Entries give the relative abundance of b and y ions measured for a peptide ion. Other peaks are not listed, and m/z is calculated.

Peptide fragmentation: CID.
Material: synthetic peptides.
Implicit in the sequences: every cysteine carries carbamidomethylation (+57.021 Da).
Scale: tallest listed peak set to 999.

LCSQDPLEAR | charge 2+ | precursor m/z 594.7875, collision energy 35
175.119 10 y1
246.156 129 y2
274.122 236 b2
350.685 10 y6++
361.154 46 b3
375.199 53 y3
458.230 17 y8++
488.283 16 y4
489.213 59 b4
538.245 189 y9++
585.336 823 y5
604.240 137 b5
700.362 212 y6
701.292 49 b6
814.376 39 b7
828.421 102 y7
915.453 999 y8
943.419 99 b8
1014.456 36 b9
1075.484 8 y9

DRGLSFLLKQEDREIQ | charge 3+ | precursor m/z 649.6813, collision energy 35
260.160 32 y2
265.140 2 b5++
272.135 15 b2
273.156 4 y4++
329.157 21 b3
338.674 10 b6++
389.203 8 y3
395.190 43 y6++
395.216 43 b7++
442.241 37 b4
459.220 47 y7++
515.806 21 b9++
523.267 188 y8++
529.273 46 b5
545.304 194 y4
579.809 152 y9++
579.835 152 b10++
636.351 78 y10++
644.356 3 b11++
660.331 162 y5
676.341 190 b6
701.870 154 b12++
709.886 26 y11++
753.402 44 y12++
779.920 143 b13++
789.374 788 y6
789.425 788 b7
838.454 94 y14++
844.442 464 b14++
900.984 999 b15++
902.509 807 b8
916.505 13 y15++
917.432 670 y7
1030.604 151 b9
1045.527 129 y8
1158.611 26 y9
1158.663 26 b10
1271.695 1 y10
1287.706 4 b11
1402.733 7 b12
1505.796 1 y12
1558.834 1 b13

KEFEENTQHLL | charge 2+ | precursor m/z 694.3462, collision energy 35
245.186 19 y2
258.145 14 b2
363.201 1 y6++
382.245 71 y3
389.174 1 b6++
405.213 14 b3
427.722 1 y7++
439.698 9 b7++
492.243 13 y8++
503.727 3 b8++
510.303 12 y4
534.256 31 b4
572.257 923 b9++
611.351 56 y5
628.799 999 b10++
630.299 23 y10++
663.298 65 b5
725.394 51 y6
777.341 17 b6
854.437 58 y7
878.389 27 b7
983.479 43 y8
1006.448 180 b8
1130.548 100 y9
1143.506 66 b9
1256.591 1 b10
1259.590 96 y10

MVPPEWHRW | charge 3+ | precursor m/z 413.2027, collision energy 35
181.103 1 y2++
205.097 5 y1
231.116 97 b2
249.632 1 y3++
328.169 1 b3
342.672 15 y4++
361.198 1 y2
455.720 6 y6++
498.257 1 y3
504.246 999 y7++
517.255 1 b8++
553.780 32 y8++
554.264 19 b5
684.336 1 y4
740.344 1 b6
813.379 1 y5
910.432 1 y6

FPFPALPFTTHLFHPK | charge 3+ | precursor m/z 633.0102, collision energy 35
244.166 39 y2
245.128 95 b2
321.192 1 y5++
381.224 17 y3
389.722 27 y6++
392.197 84 b3
440.245 14 y7++
489.250 5 b4
490.769 11 y8++
528.293 38 y4
564.303 3 y9++
612.830 52 y10++
641.377 24 y5
669.372 36 y11++
673.371 24 b6
685.369 51 b12++
704.890 80 y12++
753.417 999 y13++
758.903 18 b13++
770.424 1 b7
778.436 28 y6
826.951 500 y14++
827.432 500 b14++
875.477 52 y15++
875.959 52 b15++
879.484 8 y7
917.492 9 b8
980.531 9 y8
1018.540 4 b9
1119.587 11 b10
1127.600 3 y9
1224.652 33 y10
1337.736 1 y11
1369.730 3 b12
1516.799 1 b13